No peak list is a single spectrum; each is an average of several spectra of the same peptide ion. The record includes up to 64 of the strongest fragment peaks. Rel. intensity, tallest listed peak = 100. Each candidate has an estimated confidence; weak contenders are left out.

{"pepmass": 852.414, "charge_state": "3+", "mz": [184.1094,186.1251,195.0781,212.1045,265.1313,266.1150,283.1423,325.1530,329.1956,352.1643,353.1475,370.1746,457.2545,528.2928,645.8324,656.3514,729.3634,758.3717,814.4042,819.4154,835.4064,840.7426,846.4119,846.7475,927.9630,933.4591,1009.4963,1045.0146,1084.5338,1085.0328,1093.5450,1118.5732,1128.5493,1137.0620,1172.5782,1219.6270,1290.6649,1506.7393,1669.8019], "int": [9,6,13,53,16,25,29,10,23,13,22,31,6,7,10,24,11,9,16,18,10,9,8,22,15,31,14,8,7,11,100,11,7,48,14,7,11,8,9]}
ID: NPASPAYGKYTDATGKNYGAAQPGR
Reliability: secure, 99%
Formula: C111H167N33O37
Calculated monoisotopic mass: 2554.2201 Da
Bond coverage: 18 of 24
Protein match: UPF0441 protein YgiB (ygiB, P0ADT2)
Peak identities:
m/z 1093.5450: y21++
m/z 212.1045: b2
m/z 1137.0620: y22++
m/z 933.4591: y9
m/z 370.1746: b4
m/z 283.1423: b3
m/z 266.1150: b3-NH3
m/z 656.3514: y7
m/z 329.1956: y3
m/z 353.1475: b4-NH3
m/z 846.7475: parent-NH3+++
m/z 819.4154: y8
m/z 265.1313: b3-H2O
m/z 814.4042: y24+++
m/z 927.9630: y18++
m/z 1009.4963: y19++
m/z 1172.5782: y23++
m/z 195.0781: b2-NH3
m/z 352.1643: b4-H2O
m/z 1085.0328: y21-NH3++
m/z 1118.5732: y11
m/z 1290.6649: y13
m/z 645.8324: y13++
m/z 835.4064: y16++
m/z 758.3717: y22+++
m/z 184.1094: a2
m/z 1669.8019: y16
m/z 846.4119: parent-H2O+++
m/z 1045.0146: y20++
m/z 1506.7393: y15
m/z 1128.5493: y22-NH3++
m/z 1084.5338: y21-H2O++
m/z 1219.6270: y12
m/z 528.2928: y5
m/z 186.1251: int(GK)
m/z 457.2545: y4

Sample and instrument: Taxonomy: Escherichia coli. Fragmentation: HCD.